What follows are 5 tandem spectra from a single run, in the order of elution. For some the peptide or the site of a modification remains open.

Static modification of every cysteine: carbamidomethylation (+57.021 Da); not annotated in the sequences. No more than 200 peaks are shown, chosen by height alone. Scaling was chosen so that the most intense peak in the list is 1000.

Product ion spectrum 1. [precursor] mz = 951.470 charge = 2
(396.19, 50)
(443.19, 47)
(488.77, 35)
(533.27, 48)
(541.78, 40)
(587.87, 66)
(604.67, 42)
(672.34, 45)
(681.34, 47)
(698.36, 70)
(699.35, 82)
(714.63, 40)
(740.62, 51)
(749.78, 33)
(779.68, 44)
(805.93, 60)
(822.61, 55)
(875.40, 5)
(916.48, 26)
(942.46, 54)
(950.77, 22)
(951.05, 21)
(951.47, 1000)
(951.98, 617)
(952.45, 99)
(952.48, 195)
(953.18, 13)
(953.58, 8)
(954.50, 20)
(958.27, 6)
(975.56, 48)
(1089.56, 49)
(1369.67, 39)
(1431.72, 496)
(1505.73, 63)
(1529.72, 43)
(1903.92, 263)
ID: GAQVDAGVDDATLRPSSSR
Confidence in the match: 60%
What each peak is: y5 (533.27), y10 (1089.56), y14 (1431.72), b8 (698.36), b14 (1369.67), y6-NH3 (672.34), y15-NH3 (1529.72), p-H2O++ (942.46), p++ (951.47), p++ 13C (951.98), p++ 13C2 (952.48)

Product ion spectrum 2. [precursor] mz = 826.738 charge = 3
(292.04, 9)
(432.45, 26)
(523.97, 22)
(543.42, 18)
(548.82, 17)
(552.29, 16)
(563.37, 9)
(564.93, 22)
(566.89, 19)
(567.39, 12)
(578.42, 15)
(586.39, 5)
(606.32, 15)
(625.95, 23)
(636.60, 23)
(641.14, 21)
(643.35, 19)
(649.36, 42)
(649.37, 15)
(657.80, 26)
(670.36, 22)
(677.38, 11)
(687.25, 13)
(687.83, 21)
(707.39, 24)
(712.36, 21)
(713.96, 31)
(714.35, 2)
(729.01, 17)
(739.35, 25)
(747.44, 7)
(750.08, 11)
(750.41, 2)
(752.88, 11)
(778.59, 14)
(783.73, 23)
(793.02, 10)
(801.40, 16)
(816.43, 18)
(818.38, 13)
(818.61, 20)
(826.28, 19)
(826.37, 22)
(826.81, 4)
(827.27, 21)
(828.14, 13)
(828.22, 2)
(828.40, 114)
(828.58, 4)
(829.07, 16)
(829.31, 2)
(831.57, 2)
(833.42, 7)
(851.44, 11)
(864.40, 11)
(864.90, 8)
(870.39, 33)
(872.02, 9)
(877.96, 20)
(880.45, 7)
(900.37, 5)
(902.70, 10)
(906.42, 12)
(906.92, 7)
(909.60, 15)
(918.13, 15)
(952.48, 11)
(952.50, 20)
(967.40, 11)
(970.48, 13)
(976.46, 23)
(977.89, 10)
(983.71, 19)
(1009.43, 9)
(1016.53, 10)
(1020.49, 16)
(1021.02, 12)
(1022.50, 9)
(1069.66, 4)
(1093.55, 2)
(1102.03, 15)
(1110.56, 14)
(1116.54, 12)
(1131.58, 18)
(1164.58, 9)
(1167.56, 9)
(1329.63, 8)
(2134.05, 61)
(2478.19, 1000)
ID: [Acetyl]-SSQYSESRPLHGSAAQTPLYEK
Confidence in the match: 90%
Bonds covered: 10 of 21
What each peak is: y4 (552.29), y5 (649.36), y6 (750.41), y11 (1164.58), y16++ (877.96), y19 (2134.05), y20++ (1131.58), b8 (967.40), b11++ (657.80), b19++ (1020.49), b20++ (1102.03), b17-H2O++ (906.42), p (2478.19), b17-H2O++ 13C (906.92)

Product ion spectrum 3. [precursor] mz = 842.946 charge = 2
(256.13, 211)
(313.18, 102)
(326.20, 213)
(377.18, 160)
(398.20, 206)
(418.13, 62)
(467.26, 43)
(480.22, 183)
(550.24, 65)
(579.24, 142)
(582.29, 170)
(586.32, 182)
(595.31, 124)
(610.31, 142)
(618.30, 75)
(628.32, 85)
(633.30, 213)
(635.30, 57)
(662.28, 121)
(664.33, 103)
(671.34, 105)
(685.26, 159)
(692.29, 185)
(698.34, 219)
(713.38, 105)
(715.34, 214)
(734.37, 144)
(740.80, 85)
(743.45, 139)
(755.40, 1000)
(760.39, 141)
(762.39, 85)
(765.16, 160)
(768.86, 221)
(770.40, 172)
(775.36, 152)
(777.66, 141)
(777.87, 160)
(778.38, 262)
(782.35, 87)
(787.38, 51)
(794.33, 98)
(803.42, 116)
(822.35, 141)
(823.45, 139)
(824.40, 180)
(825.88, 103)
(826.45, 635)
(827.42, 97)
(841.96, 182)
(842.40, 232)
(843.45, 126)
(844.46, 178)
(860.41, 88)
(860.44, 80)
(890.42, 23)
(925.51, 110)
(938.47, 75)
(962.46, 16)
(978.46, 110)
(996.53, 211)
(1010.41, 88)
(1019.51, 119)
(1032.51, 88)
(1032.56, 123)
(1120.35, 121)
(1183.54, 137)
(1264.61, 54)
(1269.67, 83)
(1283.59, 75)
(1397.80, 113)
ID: TTAAATTAAVAPPGSLER
Confidence in the match: 90%
Bonds covered: 6 of 17
What each peak is: y7 (755.40), y8 (826.45), y9 (925.51), y10 (996.53), y13 (1269.67), b7 (618.30), b9 (760.39), b3-H2O (256.13), b5-H2O (398.20), b8-H2O (671.34), int AAVA (313.18)

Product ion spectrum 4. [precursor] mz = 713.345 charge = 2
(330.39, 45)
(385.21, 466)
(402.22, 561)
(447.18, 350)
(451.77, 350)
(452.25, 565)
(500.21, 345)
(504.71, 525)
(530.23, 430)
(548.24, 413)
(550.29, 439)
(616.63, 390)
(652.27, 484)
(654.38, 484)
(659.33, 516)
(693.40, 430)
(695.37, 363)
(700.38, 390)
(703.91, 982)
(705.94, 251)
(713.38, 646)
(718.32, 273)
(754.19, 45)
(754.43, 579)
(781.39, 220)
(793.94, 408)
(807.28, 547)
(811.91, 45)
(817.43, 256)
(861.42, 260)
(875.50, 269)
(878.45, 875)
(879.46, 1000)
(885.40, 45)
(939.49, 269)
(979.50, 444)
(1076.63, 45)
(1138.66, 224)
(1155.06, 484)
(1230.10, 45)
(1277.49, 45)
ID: [Gln->pyro-Glu]-QATYTPSAGFPFR
Confidence in the match: 90%
Bonds covered: 3 of 12
What each peak is: y7 (781.39), y8 (878.45), y9 (979.50), b4 (447.18), b5 (548.24), y8-NH3 (861.42), b5-H2O (530.23)

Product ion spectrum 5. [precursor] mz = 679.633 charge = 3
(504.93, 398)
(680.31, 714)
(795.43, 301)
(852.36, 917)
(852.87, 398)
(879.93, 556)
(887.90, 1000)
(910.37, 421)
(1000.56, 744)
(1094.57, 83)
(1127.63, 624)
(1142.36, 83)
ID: FDAGVMETYLDDMRDMK
Confidence in the match: 60%
What each peak is: y7 (910.37), y14++ (852.36), y15++ (887.90)

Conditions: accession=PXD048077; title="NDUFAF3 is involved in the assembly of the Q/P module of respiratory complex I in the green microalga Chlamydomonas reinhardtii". The specimen is from Chlamydomonas reinhardtii. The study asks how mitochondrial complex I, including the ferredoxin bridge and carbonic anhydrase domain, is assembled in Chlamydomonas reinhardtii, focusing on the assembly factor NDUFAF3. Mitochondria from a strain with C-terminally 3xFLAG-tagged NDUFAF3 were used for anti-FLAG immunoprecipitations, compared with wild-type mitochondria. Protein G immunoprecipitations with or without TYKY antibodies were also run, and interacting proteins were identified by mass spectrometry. Experimental condition: material: purified mitochondria; extract: immunoprecipitation eluate. The peptides come from proteins digested with trypsin. What were the spectra measured on? Q Exactive.